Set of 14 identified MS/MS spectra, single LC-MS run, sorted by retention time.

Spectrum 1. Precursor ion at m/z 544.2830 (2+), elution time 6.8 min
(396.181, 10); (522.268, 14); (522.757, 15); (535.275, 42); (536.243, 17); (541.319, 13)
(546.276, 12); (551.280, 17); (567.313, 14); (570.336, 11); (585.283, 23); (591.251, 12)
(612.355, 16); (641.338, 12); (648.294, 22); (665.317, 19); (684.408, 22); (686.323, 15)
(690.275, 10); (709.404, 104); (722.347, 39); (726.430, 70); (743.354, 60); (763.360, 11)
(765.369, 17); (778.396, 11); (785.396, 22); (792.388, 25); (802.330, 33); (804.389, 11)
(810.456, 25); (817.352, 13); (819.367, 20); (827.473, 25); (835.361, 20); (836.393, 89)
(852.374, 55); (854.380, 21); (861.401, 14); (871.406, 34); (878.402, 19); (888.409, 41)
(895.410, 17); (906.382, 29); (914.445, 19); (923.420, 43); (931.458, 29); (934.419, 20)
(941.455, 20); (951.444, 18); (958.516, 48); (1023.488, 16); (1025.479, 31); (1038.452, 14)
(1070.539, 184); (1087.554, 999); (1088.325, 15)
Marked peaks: y6 726.430 | y7 +T 827.473 | y8 +M 958.516 | b7 785.396 | y4-NH3 541.319 | y5-NH3 612.355 | y6-NH3 709.404 | y7-NH3 810.456 | b8-H2O 895.410 | precursor-H2O^2+ 535.275 | precursor 1087.554
Plausible peptides:
  EMTPAVRQR (90%)
PTMs: none; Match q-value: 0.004; Residues whose order the peaks leave open: P4-R7, Q8-R9
Probable co-eluting peptide: HVKDANGNSF, charge 2, m/z 544.75; its peaks: b8 836.393 | y8 852.374 | b9 923.420 | y9 951.444

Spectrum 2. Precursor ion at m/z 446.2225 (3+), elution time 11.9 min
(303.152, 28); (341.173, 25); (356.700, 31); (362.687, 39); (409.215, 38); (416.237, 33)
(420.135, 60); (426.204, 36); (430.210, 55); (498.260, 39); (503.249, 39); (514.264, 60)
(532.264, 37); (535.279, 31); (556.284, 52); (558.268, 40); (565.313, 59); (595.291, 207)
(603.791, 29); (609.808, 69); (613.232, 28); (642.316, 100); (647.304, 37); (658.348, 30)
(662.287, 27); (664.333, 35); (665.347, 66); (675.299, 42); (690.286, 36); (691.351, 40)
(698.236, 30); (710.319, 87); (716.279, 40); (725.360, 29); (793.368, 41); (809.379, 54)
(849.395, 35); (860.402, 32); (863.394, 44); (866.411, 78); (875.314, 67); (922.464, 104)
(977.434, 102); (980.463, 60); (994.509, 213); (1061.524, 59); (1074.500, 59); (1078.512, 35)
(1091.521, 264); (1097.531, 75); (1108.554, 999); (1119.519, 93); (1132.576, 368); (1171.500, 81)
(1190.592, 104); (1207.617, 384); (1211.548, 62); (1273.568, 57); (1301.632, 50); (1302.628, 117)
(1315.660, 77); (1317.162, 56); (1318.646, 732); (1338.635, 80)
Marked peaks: y4 595.291 | y5 +D 710.319 | y6 +R 866.411 | y7 +K 994.509 | y8 +N 1108.554 | y9 +V 1207.617 | b8 1061.524 | b9 +A 1132.576 | y6-NH3 849.395 | y8-NH3 1091.521 | y9-NH3 1190.592 | b6-NH3 725.360 | b6-H2O^2+ 362.687 | b9-NH3^2+ 558.268 | NKRD internal 514.264
Plausible peptides:
  EVNKRDYRAW (90%)
PTMs: none; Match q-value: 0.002; Residues whose order the peaks leave open: Y7-R8

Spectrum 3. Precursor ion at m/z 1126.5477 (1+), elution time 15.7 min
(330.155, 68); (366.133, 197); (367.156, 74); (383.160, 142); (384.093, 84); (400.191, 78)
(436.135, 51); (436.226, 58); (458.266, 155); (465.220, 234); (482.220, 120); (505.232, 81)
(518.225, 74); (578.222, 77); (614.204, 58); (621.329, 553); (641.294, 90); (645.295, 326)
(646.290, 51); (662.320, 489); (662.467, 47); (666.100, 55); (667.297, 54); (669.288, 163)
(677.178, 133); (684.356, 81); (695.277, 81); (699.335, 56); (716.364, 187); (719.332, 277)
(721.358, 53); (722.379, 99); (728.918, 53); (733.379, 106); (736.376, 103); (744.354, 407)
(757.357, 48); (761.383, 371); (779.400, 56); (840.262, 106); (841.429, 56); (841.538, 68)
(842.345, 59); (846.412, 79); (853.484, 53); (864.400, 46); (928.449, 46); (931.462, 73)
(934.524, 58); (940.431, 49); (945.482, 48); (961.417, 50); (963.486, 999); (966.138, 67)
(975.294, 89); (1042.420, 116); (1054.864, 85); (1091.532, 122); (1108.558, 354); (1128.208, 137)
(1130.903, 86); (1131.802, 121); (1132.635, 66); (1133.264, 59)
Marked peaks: y4 465.220 | y5 +R 621.329 | y6 +D 736.376 | y7 +Q 864.400 | y8 +V 963.486 | b5 662.320 | b6 +V 761.383 | b8 +PS 945.482 | y6-NH3 719.332 | y7-H2O 846.412 | b5-NH3 645.295 | b6-NH3 744.354 | b7-NH3 841.429 | b8-NH3 928.449 | precursor-H2O 1108.558 | QDR internal 400.191 | b5-NH3 M+1 646.290
Plausible peptides:
  YVQDRVPSY (99%)
PTMs: none; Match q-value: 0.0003; Residues whose order the peaks leave open: P7-S8

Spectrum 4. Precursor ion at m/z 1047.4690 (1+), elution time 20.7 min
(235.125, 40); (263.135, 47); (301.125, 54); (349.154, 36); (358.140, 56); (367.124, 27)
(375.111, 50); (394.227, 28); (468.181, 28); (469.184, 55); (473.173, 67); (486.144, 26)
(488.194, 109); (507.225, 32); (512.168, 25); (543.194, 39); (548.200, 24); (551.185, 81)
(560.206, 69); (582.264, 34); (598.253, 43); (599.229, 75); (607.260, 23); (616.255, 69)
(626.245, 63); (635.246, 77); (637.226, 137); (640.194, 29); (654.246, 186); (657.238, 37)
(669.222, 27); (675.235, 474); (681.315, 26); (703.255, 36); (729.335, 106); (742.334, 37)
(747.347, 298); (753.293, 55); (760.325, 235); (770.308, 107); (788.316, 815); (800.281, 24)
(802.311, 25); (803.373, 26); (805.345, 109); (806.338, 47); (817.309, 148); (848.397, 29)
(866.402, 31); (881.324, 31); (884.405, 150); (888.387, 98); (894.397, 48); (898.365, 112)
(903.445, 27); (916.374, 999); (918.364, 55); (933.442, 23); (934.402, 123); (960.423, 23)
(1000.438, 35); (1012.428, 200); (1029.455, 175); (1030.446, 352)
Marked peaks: y7 747.347 | y8 +H 884.405 | b2 +YH 301.125 | b4 +GD 473.173 | b5 +S 560.206 | b6 +D 675.235 | b7 +L 788.316 | b8 +Q 916.374 | y7-H2O 729.335 | y8-H2O 866.402 | b7-H2O 770.308 | b8-H2O 898.365 | a7 760.325 | a8 888.387 | precursor-H2O 1029.455 | precursor-NH3 1030.446 | GDSD internal 375.111
Plausible peptides:
  YHGDSDLQL (99%)
PTMs: none; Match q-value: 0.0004; Residues whose order the peaks leave open: G3-D4

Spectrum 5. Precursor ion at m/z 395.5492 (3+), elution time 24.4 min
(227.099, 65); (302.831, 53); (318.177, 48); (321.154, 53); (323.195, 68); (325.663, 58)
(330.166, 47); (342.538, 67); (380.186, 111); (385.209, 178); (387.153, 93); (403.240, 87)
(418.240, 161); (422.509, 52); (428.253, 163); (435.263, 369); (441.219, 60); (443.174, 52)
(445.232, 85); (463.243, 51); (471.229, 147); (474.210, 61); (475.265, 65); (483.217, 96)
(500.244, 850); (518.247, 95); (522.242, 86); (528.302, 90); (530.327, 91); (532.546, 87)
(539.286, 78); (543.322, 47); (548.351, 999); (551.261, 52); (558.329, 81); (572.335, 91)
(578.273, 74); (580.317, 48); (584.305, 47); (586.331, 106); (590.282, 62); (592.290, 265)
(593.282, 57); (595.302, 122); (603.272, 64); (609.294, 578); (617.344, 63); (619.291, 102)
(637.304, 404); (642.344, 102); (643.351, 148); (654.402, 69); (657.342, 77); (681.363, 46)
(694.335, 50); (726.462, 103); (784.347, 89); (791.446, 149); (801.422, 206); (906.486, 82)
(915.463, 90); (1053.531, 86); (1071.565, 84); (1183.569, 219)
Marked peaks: y3 +RFI 435.263 | y4 +I 548.351 | y7 +DDH 915.463 | y8 +R 1071.565 | b4 500.244 | b5 +H 637.304 | b7 +IR 906.486 | y3-NH3 418.240 | b4-NH3 483.217 | b5-H2O 619.291 | b7-NH3^2+ 445.232
Plausible peptides:
  IRDDHIRFI (90%)
PTMs: none; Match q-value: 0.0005; Residues whose order the peaks leave open: F8-I9

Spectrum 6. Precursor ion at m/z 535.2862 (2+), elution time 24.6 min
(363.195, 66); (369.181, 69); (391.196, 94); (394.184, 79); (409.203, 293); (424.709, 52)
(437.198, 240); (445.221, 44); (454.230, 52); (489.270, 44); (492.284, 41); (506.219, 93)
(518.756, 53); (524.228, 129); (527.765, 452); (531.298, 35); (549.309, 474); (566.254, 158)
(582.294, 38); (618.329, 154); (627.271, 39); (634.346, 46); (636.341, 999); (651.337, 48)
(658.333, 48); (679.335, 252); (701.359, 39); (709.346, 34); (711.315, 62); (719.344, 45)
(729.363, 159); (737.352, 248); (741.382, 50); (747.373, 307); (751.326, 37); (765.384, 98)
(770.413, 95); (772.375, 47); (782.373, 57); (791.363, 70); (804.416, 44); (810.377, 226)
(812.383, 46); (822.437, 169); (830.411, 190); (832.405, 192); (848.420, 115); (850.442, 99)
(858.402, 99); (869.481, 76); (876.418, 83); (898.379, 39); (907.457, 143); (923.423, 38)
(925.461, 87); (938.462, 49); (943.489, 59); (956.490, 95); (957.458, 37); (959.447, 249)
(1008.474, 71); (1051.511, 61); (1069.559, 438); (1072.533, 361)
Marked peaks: y6 770.413 | y7 +V 869.481 | b5 566.254 | b6 +L 679.335 | b7 +M 810.377 | b8 +K 938.462 | a6 651.337 | a7 782.373 | precursor 1069.559
Plausible peptides:
  AEVHELMKL (90%)
PTMs: none; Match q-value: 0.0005; Residues whose order the peaks leave open: A1-E2, H4-E5

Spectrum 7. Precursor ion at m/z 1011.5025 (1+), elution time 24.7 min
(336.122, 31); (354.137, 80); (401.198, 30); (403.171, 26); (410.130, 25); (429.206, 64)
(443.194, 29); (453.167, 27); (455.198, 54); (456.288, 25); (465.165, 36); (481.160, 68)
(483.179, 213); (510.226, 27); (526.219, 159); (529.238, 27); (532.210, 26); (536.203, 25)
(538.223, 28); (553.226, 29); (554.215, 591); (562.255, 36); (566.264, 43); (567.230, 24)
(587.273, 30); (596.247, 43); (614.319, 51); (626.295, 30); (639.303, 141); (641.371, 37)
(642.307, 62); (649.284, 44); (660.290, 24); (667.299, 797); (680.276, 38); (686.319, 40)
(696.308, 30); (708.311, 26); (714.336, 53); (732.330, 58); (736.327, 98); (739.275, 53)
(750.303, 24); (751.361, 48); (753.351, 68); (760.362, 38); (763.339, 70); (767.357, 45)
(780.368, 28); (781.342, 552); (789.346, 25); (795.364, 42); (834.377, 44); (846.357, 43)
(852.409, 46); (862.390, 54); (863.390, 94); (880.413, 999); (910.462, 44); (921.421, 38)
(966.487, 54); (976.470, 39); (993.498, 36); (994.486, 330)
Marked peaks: y8 910.462 | b3 +THD 354.137 | b4 +E 483.179 | b5 +A 554.215 | b6 +I 667.299 | b7 +N 781.342 | b8 +V 880.413 | b4-H2O 465.165 | b5-H2O 536.203 | b6-H2O 649.284 | b7-H2O 763.339 | b8-H2O 862.390 | b8-NH3 863.390 | a5 526.219 | a6 639.303 | a7 753.351 | a8 852.409 | precursor-H2O 993.498 | precursor-NH3 994.486 | HDEA internal 453.167
Plausible peptides:
  THDEAINVL (99%)
PTMs: none; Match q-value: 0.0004; Residues whose order the peaks leave open: H2-D3

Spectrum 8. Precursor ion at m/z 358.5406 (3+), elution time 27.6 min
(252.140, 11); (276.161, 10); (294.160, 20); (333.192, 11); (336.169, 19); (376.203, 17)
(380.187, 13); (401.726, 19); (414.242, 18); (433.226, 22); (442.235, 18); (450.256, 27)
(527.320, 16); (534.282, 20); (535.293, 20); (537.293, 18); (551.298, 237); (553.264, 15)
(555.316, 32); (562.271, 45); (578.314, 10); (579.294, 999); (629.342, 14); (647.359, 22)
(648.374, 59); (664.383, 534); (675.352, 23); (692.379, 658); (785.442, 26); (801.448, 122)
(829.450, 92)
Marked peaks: b2 +HR 294.160 | b4 +VG 450.256 | b5 +E 579.294 | b6 +I 692.379 | b7 +H 829.450 | b2-H2O 276.161 | b3-NH3 376.203 | b4-NH3 433.226 | b5-NH3 562.271 | b6-NH3 675.352 | a5 551.298 | a6 664.383 | a7 801.448 | EIH internal 380.187 | RVGE internal 442.235
Plausible peptides:
  HRVGEIHLL (98%)
PTMs: none; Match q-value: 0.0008; Residues whose order the peaks leave open: H1-R2, V3-G4

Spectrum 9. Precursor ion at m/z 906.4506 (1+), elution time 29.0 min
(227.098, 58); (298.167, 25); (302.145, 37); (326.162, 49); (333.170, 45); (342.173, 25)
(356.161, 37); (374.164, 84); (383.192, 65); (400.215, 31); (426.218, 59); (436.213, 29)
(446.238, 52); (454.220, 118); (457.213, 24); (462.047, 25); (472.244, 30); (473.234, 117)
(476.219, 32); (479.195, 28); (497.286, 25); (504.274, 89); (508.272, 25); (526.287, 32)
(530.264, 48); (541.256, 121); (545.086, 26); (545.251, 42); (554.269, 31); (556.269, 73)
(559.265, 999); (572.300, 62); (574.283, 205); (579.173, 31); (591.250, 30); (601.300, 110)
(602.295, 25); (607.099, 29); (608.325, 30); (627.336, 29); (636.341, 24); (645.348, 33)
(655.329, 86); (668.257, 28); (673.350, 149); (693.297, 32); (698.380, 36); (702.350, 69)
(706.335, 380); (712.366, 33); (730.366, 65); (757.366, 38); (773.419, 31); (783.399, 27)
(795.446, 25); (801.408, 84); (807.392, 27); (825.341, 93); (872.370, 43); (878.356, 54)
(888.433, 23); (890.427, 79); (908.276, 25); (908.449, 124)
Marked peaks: y4 333.170 | y6 +PE 559.265 | y7 +F 706.335 | b5 574.283 | b6 +V 673.350 | b7 +G 730.366 | b8 +A 801.408 | y6-H2O 541.256 | b5-H2O 556.269 | b7-H2O 712.366 | b8-H2O 783.399 | a6 645.348 | a8 773.419 | precursor-H2O 888.433 | PE internal 227.098 | FPE-H2O internal 356.161 | FPE internal 374.164 | PEVG internal 383.192 | PEVGA internal 454.220 | VFPE internal 473.234
Plausible peptides:
  TVFPEVGAS (99%)
PTMs: none; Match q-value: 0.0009; Residues whose order the peaks leave open: T1-V2, P4-E5

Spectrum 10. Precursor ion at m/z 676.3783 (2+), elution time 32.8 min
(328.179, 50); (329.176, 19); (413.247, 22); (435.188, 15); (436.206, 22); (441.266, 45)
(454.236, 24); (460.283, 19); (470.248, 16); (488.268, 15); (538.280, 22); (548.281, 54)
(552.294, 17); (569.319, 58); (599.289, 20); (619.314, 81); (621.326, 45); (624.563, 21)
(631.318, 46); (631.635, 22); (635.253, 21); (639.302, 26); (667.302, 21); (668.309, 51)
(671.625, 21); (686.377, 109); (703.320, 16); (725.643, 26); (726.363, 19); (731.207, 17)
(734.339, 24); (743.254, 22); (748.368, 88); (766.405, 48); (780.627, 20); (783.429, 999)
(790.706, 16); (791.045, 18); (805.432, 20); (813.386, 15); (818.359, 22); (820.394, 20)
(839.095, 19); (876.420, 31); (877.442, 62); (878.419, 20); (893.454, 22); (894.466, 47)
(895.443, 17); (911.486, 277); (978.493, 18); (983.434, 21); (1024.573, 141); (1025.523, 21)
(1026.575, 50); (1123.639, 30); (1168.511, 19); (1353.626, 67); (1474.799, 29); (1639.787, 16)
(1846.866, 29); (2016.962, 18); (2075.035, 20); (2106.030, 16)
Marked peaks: y4 460.283 | y6 +PE 686.377 | y7 +P 783.429 | y8 +Q 911.486 | y9 +L 1024.573 | y10 +V 1123.639 | b4 441.266 | b5 +Q 569.319 | y7-NH3 766.405 | y8-NH3 894.466 | b5-NH3 552.294 | PPELT internal 538.280
Plausible peptides:
  EVVLQPPELTAR (99%)
PTMs: none; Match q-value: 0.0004; Residues whose order the peaks leave open: E1-V2, P7-E8, L9-R12

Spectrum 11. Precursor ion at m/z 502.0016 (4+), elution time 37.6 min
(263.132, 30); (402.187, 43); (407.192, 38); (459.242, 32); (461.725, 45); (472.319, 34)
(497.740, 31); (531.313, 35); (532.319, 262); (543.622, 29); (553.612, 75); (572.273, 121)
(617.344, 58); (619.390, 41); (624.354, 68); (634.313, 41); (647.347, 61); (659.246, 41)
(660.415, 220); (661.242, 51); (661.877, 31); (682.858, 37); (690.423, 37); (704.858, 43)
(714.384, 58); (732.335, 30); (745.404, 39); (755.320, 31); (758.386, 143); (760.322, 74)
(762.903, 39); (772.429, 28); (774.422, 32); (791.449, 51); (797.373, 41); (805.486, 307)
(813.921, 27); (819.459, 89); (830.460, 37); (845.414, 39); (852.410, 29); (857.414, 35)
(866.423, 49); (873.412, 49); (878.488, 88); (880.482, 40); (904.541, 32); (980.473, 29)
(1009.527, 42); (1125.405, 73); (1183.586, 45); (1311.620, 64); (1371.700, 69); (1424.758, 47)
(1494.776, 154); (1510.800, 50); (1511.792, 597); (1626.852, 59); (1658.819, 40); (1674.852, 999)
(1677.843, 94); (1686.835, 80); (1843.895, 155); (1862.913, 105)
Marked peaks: y2 +PF 263.132 | y4 +IR 532.319 | y5 +K 660.415 | y6 +M 791.449 | y7 +S 878.488 | y8 +M 1009.527 | y11 +MRK 1424.758 | y12 +S 1511.792 | y13 +Y 1674.852 | y6-NH3 774.422 | y12-NH3 1494.776 | y14-NH3 1843.895 | precursor-NH3^4+ 497.740
Plausible peptides:
  GSWYSMRKMSMKIRPF (99%)
PTMs: none; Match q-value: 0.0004; Residues whose order the peaks leave open: G1-W3, M6-K8, I13-R14, P15-F16

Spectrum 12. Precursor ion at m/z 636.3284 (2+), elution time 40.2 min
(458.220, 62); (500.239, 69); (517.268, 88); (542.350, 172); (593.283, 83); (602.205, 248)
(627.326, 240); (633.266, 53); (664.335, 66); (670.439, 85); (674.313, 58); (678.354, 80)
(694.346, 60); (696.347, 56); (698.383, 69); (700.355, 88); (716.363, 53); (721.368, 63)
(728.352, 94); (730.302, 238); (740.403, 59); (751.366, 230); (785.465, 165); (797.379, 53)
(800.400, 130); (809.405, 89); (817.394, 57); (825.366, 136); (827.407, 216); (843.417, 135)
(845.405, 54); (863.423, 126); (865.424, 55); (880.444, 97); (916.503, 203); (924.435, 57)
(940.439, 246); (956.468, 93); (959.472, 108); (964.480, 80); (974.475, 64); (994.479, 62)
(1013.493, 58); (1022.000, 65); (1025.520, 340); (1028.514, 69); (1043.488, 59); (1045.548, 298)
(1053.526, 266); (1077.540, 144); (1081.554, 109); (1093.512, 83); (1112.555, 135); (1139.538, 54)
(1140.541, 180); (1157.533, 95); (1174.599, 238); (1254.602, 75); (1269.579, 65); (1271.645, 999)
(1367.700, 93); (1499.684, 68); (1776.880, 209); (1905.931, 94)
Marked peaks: y5 542.350 | y6 +K 670.439 | y7 +D 785.465 | y8 +M 916.503 | y9 +E 1045.548 | y10 +E 1174.599 | b5 602.205 | b6 +K 730.302 | b8 +PL 940.439 | b9 +I 1053.526 | b10 +S 1140.541 | y9-NH3 1028.514 | y10-NH3 1157.533 | a9 1025.520 | a10 1112.555 | precursor-H2O^2+ 627.326 | precursor 1271.645
Plausible peptides:
  PEEMDKPLISL (99%)
PTMs: none; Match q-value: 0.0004; Residues whose order the peaks leave open: P7-L8

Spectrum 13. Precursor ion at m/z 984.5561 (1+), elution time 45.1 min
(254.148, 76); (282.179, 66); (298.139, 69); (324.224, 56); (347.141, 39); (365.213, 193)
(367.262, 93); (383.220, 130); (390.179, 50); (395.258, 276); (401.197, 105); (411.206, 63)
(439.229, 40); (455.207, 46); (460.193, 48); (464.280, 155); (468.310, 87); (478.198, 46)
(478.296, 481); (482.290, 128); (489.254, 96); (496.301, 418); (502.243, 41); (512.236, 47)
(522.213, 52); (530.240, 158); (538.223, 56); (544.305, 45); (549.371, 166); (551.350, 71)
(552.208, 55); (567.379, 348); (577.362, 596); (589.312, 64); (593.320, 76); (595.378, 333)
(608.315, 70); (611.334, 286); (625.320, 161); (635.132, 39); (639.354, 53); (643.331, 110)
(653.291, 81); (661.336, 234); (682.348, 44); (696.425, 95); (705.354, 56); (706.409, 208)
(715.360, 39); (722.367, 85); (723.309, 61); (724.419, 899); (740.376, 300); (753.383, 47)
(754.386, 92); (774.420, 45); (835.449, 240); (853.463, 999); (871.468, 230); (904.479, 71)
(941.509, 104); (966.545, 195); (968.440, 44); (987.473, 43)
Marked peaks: y3 +EEL 390.179 | y4 +V 489.254 | y6 +AT 661.336 | y7 +I 774.420 | y8 +P 871.468 | b3 +LPI 324.224 | b4 +A 395.258 | b5 +T 496.301 | b6 +V 595.378 | b7 +E 724.419 | b8 +E 853.463 | y6-H2O 643.331 | b5-H2O 478.296 | b6-H2O 577.362 | b7-H2O 706.409 | b8-H2O 835.449 | a4 367.262 | a5 468.310 | a6 567.379 | a7 696.425 | precursor-H2O 966.545 | PIA internal 282.179 | PIAT internal 383.220 | ATVE internal 401.197 | PIATV internal 482.290 | PIATVE internal 611.334
Plausible peptides:
  LPIATVEEL (99%)
PTMs: none; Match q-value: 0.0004; Residues whose order the peaks leave open: none

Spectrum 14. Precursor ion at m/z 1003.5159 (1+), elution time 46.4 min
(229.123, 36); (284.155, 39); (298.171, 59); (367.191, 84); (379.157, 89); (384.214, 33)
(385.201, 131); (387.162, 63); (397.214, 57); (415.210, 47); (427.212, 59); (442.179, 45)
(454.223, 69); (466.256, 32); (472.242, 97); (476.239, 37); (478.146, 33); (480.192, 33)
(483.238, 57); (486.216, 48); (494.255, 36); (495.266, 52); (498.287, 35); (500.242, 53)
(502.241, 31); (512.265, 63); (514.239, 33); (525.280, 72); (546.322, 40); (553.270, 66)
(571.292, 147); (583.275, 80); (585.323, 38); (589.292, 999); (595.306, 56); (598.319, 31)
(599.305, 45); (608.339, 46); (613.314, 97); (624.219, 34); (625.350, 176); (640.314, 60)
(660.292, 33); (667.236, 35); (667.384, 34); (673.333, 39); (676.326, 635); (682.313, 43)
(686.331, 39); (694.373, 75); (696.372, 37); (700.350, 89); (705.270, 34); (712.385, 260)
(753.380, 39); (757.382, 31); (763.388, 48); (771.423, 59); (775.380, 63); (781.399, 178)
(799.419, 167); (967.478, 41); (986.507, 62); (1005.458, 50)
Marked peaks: y3 +SSW 379.157 | y5 +PL 589.292 | y6 +S 676.326 | y7 +V 775.380 | b2 +EV 229.123 | b4 +VS 415.210 | b5 +P 512.265 | b6 +L 625.350 | b7 +S 712.385 | b8 +S 799.419 | y5-H2O 571.292 | y7-H2O 757.382 | b4-H2O 397.214 | b5-H2O 494.255 | b7-H2O 694.373 | b8-H2O 781.399 | a8 771.423 | VSP internal 284.155 | SPL internal 298.171 | SPLS internal 385.201
Plausible peptides:
  EVVSPLSSW (90%)
PTMs: none; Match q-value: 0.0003; Residues whose order the peaks leave open: E1-V2

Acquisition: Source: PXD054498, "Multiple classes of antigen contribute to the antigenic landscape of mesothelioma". Organism(s): Homo sapiens. The study maps the HLA class I immunopeptidome of mesothelioma to find candidate vaccine antigens such as cancer-testis antigens, endogenous retrovirus peptides and modified peptides. This deposit holds four pleural effusion cell samples, one per patient with epithelioid mesothelioma, each analysed once; there is no control group. Experimental condition: material: pleural effusion cells; clinical group: epithelioid malignant pleural mesothelioma; extract: HLA class I peptides (W6/32 immunoprecipitation). Enzyme field: none; sample not digested. The measurements were made on Bruker Daltonics timsTOF series.